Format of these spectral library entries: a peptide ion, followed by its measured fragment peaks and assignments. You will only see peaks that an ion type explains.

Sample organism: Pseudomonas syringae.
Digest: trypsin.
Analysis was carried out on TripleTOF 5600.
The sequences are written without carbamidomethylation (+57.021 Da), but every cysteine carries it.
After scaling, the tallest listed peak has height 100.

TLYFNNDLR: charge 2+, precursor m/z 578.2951
120.080	7	immonium F
187.143	73	a2
215.143	26	b2
271.174	6	y2-17
288.205	47	y2
378.204	14	b3
403.231	7	y3
517.272	14	y4
569.290	5	precursor-18^2+
614.294	12	y5-17
631.313	51	y5
761.354	10	y6-17
778.383	100	y6
924.423	16	y7-17
941.449	24	y7
1155.586	22	precursor
Match probability: 0.99

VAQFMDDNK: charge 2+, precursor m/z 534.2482
101.069	15	immonium Q
143.116	13	a2
171.111	29	b2
261.154	30	y2
440.190	27	y7-18^2+
491.210	48	y4
577.284	9	b5
622.248	38	y5
752.295	13	y6-17
769.329	100	y6
879.351	9	y7-18
880.347	36	y7-17
897.377	70	y7
968.410	70	y8
Match probability: 0.99

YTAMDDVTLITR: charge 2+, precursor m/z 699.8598
136.074	16	immonium Y
237.122	19	a2
247.109	42	b2-18
265.119	30	b2
276.165	14	y2
318.141	14	b3-18
336.150	11	b3
389.258	9	y3
467.188	8	b4
603.381	25	y5
702.450	11	y6
817.481	39	y7
932.492	69	y8
1063.558	84	y9
1134.593	100	y10
1235.616	33	y11
1398.697	44	precursor
Match probability: 0.99

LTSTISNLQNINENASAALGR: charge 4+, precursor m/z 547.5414
186.086	7	internal-NA
187.143	12	a2
202.081	5	internal-SN
215.112	4	y2-17
215.137	11	b2
226.082	7	internal-NE-18
228.133	9	internal-NL
230.113	4	internal-ASA
232.140	20	y2
244.092	10	internal-NE
284.160	10	b3-18
315.165	8	internal-ISN
328.198	7	y3-17
345.223	30	y3
356.190	6	internal-NLQ
358.134	6	internal-NEN
385.207	19	b4-18
403.216	9	b4
416.261	71	y4
429.169	5	internal-NENA
443.225	6	internal-SNLQ
487.297	87	y5
498.292	11	b5-18
516.299	8	b5
574.330	100	y6
645.364	35	y7
670.335	6	y13-18^2+
699.369	15	b7-18
700.343	6	b7-17
717.374	19	b7
741.398	6	y8-18
759.409	27	y8
830.459	8	b8
888.456	15	y9
985.468	11	y10-17
1002.493	33	y10
1072.567	5	b10
Match probability: 0.99